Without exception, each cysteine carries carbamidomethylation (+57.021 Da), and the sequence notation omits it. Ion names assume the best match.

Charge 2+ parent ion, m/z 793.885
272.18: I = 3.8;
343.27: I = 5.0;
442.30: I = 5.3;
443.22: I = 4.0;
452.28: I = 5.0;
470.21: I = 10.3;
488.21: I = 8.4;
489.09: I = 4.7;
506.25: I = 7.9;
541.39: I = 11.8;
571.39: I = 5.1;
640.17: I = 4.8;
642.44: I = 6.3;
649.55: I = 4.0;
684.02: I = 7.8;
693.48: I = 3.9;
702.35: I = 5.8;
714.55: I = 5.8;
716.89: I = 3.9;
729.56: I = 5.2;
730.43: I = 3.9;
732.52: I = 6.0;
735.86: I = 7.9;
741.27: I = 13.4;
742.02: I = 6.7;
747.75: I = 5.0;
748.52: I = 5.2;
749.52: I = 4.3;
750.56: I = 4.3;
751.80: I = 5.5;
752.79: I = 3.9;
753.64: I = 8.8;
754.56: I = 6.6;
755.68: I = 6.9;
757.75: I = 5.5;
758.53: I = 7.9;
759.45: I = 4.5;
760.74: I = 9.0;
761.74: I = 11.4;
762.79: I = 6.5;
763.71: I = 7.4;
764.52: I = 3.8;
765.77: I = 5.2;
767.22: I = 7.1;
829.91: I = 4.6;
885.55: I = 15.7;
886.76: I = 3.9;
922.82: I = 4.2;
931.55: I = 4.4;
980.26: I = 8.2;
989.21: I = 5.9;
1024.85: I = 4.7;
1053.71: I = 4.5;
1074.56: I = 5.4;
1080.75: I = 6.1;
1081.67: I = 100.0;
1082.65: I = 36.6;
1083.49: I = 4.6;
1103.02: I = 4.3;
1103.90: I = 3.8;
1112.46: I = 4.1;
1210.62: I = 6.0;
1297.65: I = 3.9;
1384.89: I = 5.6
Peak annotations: 343.27 is y3 +TSK[Label:13C(6)15N(2)]; 442.30 is y4 +V; 571.39 is y5 +E; 642.44 is y6 +A; 885.55 is y8 +DQ; 1081.67 is y10 +PV; 541.39 is y10²⁺; 1210.62 is y11 +E; 1297.65 is y12 +S; 1384.89 is y13 +S; 506.25 is b5; 702.35 is b7 +PV; 272.18 is b3-H2O; 488.21 is b5-H2O; 1082.65 is y10 13C
Proposed peptide: TTSSEPVDQAEVTSK[Label:13C(6)15N(2)], probability 99%
PTMs: a heavy SILAC label on K15; Formula: C58[13C]6H107N15[15N]2O29; Monoisotopic mass: 1585.7563 Da; Cleavages seen: 9 of 14; Organism: Mus musculus; Neutral mass: 1585.755 Da

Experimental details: Organism(s): Mus musculus. Sample conditions: material: embryonic stem cells; silac mix: empty vector IP (light) vs Tet1 FLAG IP (heavy). Digestion protease: trypsin. Which instrument and fragmentation? LTQ Orbitrap Velos and CID. Fragment masses are of low resolution, good to about 0.5 m/z.